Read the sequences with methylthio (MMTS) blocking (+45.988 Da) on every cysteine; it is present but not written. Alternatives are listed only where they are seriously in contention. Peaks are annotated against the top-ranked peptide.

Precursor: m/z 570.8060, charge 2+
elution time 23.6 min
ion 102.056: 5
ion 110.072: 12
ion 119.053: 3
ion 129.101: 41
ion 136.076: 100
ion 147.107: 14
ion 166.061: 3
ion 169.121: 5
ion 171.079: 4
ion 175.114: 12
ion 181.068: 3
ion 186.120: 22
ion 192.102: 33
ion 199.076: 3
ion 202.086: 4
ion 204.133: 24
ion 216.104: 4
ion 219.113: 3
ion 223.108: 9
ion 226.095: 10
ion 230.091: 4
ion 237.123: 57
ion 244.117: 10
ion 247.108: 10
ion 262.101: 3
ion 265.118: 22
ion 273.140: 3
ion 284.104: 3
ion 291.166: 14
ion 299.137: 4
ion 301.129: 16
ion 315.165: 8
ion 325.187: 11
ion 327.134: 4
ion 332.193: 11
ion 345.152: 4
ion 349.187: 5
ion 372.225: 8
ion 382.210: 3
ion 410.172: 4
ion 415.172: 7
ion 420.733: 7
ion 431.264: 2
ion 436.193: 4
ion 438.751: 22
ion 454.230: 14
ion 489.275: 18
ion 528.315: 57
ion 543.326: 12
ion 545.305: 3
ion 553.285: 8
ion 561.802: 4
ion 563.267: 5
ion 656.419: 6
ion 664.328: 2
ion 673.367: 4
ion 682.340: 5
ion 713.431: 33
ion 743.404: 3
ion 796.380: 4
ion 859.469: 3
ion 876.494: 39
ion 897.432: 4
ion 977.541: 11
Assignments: 204.133: y2, 332.193: y3, 431.264: y4, 528.315: y5, 713.431: y7, 876.494: y8, 438.751: y8++, 977.541: y9, 489.275: y9++, 265.118: b2, 129.101: y1-H2O, 315.165: y3-NH3, 859.469: y8-NH3, 247.108: b2-H2O, 410.172: b3-H2O, 237.123: a2, 561.802: p-H2O++, 325.187: PVQ internal, 349.187: YGK internal, 382.210: PVQG internal, 136.076: imm Y
Match: YTYGKPVQGK - almost certain
Formula: C53H81N13O15
Calculated mass: 1139.5975 Da
Mass error: -0.1 ppm
Matched intensity: 61%
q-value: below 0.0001
Residues the ladder does not order: G4-K5, G9-K10

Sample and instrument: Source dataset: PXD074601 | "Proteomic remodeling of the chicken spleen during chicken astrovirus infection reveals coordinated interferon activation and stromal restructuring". Sample species: Gallus gallus. enzyme=trypsin. Acquisition was done on Q Exactive.